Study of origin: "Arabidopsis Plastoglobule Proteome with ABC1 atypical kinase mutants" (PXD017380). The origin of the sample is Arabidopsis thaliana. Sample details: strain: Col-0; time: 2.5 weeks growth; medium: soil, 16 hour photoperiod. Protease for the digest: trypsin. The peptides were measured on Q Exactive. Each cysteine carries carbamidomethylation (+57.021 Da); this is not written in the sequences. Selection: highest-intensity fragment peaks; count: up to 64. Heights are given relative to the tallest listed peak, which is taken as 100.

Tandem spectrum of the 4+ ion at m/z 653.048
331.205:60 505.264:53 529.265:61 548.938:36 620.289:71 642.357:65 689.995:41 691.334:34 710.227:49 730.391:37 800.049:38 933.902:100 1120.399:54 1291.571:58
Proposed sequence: GKEDVITGEEEEKEEESADSSPSK
Confidence: 0.90
Modifications: none
Calculated mass: 2608.1512 Da
Share of listed intensity explained: 59%
Bonds covered: 7 of 23
Stretches of unproven order: G1-V5, G8-S17, P22-K24
Marked peaks:
y3+	331.205
y5+	505.264
b5+	529.265
y6+	620.289
b6+	642.357
y7+	691.334
y17++	933.902